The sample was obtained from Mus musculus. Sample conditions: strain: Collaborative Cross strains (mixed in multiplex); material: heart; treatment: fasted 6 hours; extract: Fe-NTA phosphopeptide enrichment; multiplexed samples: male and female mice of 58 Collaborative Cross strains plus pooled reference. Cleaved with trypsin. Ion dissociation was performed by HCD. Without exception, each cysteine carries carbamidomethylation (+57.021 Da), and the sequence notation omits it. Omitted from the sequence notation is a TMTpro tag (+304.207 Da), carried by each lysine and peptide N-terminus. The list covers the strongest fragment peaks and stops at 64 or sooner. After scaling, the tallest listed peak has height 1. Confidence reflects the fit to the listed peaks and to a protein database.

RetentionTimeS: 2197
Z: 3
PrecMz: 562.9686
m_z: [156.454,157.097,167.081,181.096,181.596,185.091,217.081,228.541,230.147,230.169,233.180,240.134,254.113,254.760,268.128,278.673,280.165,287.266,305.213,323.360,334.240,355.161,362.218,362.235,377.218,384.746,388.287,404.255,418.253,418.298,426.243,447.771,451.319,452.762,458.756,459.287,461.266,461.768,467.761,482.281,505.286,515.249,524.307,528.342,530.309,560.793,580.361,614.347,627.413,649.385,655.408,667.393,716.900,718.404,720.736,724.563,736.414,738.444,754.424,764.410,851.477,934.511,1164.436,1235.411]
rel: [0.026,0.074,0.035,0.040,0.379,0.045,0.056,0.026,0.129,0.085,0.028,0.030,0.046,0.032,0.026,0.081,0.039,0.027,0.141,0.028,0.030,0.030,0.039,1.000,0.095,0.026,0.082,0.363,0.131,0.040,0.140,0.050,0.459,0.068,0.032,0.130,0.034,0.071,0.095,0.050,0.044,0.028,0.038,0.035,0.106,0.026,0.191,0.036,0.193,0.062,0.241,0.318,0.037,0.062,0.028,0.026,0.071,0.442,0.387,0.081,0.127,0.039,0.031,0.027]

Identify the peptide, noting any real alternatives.
GPPVT(+79.97)PSSEK (confident, 99%)

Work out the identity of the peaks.
- 157.097: PS-28 internal
- 167.081: PS-18 internal
- 185.091: PS internal
- 217.081: SE internal
- 305.213: tag ion
- 334.240: a1
- 362.235: b1
- 426.243: y5^2+
- 451.319: y1
- 459.287: b2
- 467.761: y6-98^2+
- 528.342: a3
- 530.309: prec-98^3+
- 580.361: y2
- 614.347: y9-98^2+
- 627.413: a4
- 649.385: y3-18
- 655.408: b4
- 667.393: y3
- 736.414: y4-18
- 738.444: b5-98
- 754.424: y4
- 851.477: y5
- 934.511: y6-98